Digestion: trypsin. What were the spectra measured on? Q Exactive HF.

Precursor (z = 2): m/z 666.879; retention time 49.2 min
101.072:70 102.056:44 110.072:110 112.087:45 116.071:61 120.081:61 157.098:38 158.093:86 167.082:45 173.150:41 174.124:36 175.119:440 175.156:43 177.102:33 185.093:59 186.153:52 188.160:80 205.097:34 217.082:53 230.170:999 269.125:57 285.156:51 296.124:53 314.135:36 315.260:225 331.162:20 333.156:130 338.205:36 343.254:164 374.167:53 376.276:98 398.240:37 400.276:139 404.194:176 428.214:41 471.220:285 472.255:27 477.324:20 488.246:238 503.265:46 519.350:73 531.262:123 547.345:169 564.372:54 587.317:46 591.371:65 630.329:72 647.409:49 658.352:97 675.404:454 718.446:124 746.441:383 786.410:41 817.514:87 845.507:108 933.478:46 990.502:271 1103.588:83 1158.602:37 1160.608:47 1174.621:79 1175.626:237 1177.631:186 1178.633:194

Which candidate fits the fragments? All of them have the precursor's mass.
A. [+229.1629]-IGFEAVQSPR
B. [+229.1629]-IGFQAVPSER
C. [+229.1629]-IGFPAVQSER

Option B: [+229.1629]-IGFQAVPSER. Totals of matched b and y ions: 7 for A, 13 for B and 7 for C.

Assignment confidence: 0.99
Ion assignments: 101.07 -> Q immonium; 102.06 -> E immonium; 112.09 -> R-NH3 immonium; 120.08 -> F immonium; 157.10 -> int(PS-CO); 158.09 -> y1-NH3; 167.08 -> int(PS-H2O); 175.12 -> y1; 177.10 -> int(GF-CO); 185.09 -> int(PS); 205.10 -> int(GF); 217.08 -> int(SE); 230.17 -> intact tag; 285.16 -> y5-H2O++; 296.12 -> int(PSE-H2O); 314.14 -> int(PSE); 315.26 -> a1; 333.16 -> int(GFQ); 343.25 -> b1; 374.17 -> y3-NH3; 400.28 -> b2; 404.19 -> int(GFQA); 471.22 -> y4-NH3; 488.25 -> y4; 519.35 -> a3; 547.35 -> b3; 587.32 -> y5; 647.41 -> a4; 658.35 -> y6; 675.40 -> b4; 718.45 -> a5; 746.44 -> b5; 786.41 -> y7; 817.51 -> a6; 845.51 -> b6; 933.48 -> y8; 990.50 -> y9